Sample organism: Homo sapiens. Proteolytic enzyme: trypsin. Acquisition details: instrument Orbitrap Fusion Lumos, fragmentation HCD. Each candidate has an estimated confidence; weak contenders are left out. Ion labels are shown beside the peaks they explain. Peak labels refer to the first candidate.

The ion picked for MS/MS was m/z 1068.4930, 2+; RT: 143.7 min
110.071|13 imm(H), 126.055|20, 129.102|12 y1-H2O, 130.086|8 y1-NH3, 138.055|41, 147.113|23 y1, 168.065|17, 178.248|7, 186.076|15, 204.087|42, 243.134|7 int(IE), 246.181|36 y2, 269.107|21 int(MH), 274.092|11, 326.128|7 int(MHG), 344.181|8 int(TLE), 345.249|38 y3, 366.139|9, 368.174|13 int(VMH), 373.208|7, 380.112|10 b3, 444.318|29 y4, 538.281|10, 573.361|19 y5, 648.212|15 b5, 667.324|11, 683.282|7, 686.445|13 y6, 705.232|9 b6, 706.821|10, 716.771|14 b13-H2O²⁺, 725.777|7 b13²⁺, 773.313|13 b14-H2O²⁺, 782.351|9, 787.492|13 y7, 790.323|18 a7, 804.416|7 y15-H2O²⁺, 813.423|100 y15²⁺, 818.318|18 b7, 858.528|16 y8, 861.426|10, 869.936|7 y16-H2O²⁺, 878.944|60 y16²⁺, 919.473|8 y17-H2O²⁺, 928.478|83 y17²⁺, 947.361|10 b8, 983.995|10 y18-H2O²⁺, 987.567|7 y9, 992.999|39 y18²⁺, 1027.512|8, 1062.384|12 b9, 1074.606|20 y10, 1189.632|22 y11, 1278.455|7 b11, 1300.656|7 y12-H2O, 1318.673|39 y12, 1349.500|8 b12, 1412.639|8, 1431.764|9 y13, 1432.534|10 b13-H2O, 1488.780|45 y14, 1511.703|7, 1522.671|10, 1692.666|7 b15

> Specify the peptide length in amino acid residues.
A total of 19 residues.

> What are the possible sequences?
C(+47.98)EVMHGIEDSEATLEVVVK
Confidence in the match: high
Close rivals: n/a